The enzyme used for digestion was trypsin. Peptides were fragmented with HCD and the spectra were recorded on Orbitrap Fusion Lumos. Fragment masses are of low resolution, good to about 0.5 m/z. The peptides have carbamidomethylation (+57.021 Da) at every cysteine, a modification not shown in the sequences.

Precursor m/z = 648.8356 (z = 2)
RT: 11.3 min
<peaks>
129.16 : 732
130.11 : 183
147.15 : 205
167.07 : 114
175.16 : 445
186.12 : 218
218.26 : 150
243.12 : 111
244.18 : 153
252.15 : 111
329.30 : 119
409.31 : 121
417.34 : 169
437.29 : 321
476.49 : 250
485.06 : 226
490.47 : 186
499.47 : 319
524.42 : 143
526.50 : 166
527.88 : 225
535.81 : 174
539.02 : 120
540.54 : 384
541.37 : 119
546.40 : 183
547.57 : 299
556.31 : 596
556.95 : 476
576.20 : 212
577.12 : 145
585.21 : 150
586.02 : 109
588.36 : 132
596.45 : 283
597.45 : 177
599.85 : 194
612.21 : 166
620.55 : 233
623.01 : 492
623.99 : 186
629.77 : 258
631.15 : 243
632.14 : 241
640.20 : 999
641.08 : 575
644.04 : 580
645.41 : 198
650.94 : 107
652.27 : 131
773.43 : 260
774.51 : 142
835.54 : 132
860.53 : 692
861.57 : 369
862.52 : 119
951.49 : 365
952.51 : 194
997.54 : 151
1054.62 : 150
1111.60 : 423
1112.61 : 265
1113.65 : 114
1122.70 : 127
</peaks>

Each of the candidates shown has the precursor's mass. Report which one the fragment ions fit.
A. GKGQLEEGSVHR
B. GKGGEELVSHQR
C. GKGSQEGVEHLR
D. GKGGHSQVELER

The answer is D, GKGGHSQVELER. In terms of matched b and y ions, the counts are 9 for A, 11 for B, 10 for C and 19 for D.

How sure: 99%
Labelled peaks: y1 at 175.16 | b2 at 186.12 | b3 at 243.12 | a5 at 409.31 | y3 at 417.34 | b5 at 437.29 | y8++ at 499.47 | b6 at 524.42 | y9++ at 527.88 | y4 at 546.40 | y10++ at 556.31 | y11++ at 620.55 | precursor-H2O++ at 640.20 | y5 at 645.41 | b7 at 652.27 | y6 at 773.43 | y6 isotope at 774.51 | y7 at 860.53 | y7 isotope at 861.57 | y8 at 997.54 | y9 at 1054.62 | y10 at 1111.60 | y10 isotope at 1112.61 | b11 at 1122.70